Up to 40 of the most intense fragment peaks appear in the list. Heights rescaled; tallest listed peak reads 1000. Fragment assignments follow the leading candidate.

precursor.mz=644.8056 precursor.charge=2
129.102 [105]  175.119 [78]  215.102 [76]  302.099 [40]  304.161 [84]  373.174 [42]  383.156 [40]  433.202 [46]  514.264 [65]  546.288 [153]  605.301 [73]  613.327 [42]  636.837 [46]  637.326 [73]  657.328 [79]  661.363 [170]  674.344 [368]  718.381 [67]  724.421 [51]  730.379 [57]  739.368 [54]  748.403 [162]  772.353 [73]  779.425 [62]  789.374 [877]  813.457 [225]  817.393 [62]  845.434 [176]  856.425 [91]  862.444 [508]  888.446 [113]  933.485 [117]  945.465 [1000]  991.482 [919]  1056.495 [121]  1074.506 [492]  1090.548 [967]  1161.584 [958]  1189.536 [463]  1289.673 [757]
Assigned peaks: y8 945.465 | y6 789.374 | y9 1074.506 | y10 1189.536 | y5 674.344 | y4 546.288 | y9-H2O 1056.495 | y7 888.446 | y2 304.161 | y5-NH3 657.328 | y1 175.119 | b2 215.102 | y6-NH3 772.353 | y3 433.202 | b4-H2O 383.156 | int. DEG 302.099
Suggested sequence: VDEGVDQLEER (prob. 0.99)
Mods: none
Formula: C52H85N15O23
Precursor error: +1.8 ppm
Intensity explained: 41%
Bonds covered: 10 of 10
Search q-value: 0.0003
Protein: Eukaryotic translation initiation factor 3 subunit C (CHLRE_04g217550v5, A0A2K3DTD5)
Position in protein: 335-345
Protein's organism: Chlamydomonas reinhardtii
Observed mass: 1287.597 Da
Residues whose order the peaks leave open: none
Probably mixed in: KAVENSPFLER [z=2] - y5 661.363 | y6 748.403 | y7 862.444 | y8 991.482 | y9 1090.548 | y10 1161.584

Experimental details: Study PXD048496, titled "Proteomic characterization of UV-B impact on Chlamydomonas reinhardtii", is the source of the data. Organism: Chlamydomonas reinhardtii. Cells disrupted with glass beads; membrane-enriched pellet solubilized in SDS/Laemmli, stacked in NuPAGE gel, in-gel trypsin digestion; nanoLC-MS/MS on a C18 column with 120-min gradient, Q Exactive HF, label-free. Experimental condition: material: cells, membrane-enriched pellet; treatment: control (UV-B blocked); time: 16 h; medium: High Salt Medium. Proteolysis: trypsin. Mass spectrometer used: Q Exactive HF.